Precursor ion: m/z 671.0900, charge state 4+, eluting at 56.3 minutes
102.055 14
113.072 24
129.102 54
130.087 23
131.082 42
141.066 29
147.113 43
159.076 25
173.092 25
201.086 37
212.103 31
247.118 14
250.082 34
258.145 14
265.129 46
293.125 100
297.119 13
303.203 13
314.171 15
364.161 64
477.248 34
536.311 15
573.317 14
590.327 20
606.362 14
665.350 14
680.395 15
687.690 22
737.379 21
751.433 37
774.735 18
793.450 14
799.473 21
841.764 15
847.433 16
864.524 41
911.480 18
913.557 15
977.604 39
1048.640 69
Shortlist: {"GTAELMQQKEATTEQQLKELFEK isolated at M+1": "60%", "GTAELMQ[+0.9840]QKEATTEQQLKELFEK": "15%", "GTAELMQQ[+0.9840]KEATTEQQLKELFEK": "15%"}
Protein: Betaine--homocysteine S-methyltransferase 1 (BHMT, Q93088) | Position in protein: 378-400 | Measured neutral mass: 2680.331 Da (M+1 peak)
Fragment ions for the first candidate:
ion	m/z
y1-H2O	129.102
y1	147.113
a2	131.082
b3-H2O	212.103
b2-H2O	141.066
b2	159.076
y1-NH3	130.087
y19 3+	774.735
y15 2+	911.480
y14 2+	847.433
int(AEL)	314.171
y4	536.311
immonium E	102.055
y9-NH3 2+	573.317
y2-H2O	258.145
y5	665.350
y6	793.450

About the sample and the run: The specimen is from Homo sapiens. Conditions of this sample: run type: fraction series; material: kidney cortex biopsy, pooled; fraction: gel slice 14. Enzyme: trypsin. Acquisition was done on Q Exactive HF.